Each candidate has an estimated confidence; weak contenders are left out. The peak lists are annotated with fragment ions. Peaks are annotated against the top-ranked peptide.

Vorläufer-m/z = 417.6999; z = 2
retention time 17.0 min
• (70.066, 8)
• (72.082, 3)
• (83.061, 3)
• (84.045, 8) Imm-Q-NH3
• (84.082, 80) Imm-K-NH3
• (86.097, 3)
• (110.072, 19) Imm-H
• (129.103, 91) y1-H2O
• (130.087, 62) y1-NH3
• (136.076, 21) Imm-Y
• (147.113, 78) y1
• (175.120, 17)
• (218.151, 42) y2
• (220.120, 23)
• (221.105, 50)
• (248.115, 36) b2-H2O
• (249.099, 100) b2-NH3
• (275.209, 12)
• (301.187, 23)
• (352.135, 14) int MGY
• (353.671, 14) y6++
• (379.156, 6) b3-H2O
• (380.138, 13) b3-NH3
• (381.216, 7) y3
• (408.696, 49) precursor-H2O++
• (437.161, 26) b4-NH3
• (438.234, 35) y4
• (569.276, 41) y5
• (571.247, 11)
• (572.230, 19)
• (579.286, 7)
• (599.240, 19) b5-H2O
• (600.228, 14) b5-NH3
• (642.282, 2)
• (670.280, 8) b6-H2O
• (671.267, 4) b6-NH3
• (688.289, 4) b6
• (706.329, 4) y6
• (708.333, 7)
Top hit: QHMGYAK
Conf.: 0.99
Precursor mass error: -0.2 ppm
Matched intensity: 81%
Bond coverage: 6 of 6
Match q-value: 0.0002
Protein match: Luc7-like protein 3 (Luc7l3, Q5SUF2)
Protein's organism: Mus musculus
Residues whose order the peaks leave open: none

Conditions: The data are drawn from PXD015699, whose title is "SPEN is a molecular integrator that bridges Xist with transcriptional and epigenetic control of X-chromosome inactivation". Biological source: Mus musculus. Recorded for this sample: material: nuclear extract; extract: GFP-trap immunoprecipitate. The proteins were cleaved with trypsin. Precursors were fragmented using HCD; instrument: Q Exactive HF-X.